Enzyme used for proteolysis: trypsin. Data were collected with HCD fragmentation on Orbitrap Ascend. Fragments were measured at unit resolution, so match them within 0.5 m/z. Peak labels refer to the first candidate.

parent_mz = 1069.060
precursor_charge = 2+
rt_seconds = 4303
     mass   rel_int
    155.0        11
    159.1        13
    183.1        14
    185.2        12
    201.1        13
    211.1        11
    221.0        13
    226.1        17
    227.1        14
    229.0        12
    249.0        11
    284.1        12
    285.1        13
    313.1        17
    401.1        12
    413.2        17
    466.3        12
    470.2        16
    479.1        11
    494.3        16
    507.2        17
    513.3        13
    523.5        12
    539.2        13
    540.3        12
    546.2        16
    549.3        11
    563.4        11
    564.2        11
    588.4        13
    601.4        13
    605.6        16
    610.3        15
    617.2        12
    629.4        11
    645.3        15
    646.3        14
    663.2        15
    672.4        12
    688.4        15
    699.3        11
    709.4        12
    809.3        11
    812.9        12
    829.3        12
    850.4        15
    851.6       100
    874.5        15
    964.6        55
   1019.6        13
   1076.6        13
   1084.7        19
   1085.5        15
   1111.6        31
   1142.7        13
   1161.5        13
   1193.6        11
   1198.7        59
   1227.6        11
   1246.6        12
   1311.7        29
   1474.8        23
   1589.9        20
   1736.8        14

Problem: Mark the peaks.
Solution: 183.1: b2-H2O | 185.2: y1 | 201.1: b2 | 313.1: y2 | 401.1: b4 | 513.3: y4 | 645.3: b6-H2O | 663.2: b6 | 809.3: b7-NH3 | 851.6: y7 | 964.6: y8 | 1019.6: y17^2 | 1111.6: y9 | 1198.7: y10 | 1311.7: y11 | 1474.8: y12 | 1589.9: y13 | 1736.8: y14

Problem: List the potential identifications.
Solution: VTEAFDYLSFLPLQTVQR[Label:13C(6)15N(4)]
ID confidence: secure, 99%

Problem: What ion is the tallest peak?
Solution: The ion observed at m/z 851.6 is y7. It represents the last 7 residues (PLQTVQR), charge 1+.

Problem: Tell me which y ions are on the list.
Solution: y1, y2, y4, y7, y8, y9, y10, y11, y12, y13, y14 and y17.